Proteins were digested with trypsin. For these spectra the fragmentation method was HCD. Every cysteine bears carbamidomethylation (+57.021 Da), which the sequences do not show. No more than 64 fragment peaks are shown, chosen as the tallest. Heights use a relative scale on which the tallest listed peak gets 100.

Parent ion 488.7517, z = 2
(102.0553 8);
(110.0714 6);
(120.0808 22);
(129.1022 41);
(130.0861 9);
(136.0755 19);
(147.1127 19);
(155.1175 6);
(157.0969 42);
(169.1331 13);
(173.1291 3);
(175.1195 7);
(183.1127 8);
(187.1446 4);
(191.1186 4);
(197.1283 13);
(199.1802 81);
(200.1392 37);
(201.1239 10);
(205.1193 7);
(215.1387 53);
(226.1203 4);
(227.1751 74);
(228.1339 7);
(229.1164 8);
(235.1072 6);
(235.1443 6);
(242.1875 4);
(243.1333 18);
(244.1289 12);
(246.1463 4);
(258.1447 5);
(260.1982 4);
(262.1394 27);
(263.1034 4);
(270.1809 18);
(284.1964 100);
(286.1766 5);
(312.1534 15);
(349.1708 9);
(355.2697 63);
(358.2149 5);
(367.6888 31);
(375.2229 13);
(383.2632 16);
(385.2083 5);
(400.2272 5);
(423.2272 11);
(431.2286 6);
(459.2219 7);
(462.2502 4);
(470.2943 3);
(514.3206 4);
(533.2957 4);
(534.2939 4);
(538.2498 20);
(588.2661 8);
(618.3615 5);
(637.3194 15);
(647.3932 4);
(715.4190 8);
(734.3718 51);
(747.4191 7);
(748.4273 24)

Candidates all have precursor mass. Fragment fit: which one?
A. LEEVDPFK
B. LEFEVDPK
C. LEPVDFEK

C, LEPVDFEK. The number of matched b and y ions is 4 for A, 4 for B and 7 for C.

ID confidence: very strong, 99%
Ions assigned: 215.14 a2, 734.37 y6, 129.10 y1-H2O, 367.69 y6++, 120.08 immonium F, 538.25 y4, 147.11 y1, 243.13 b2, 637.32 y5, 312.15 int(PVD), 423.23 y3, 130.09 y1-NH3, 588.27 int(PVDFE), 102.06 immonium E, 459.22 int(PVDF), 258.14 y2-H2O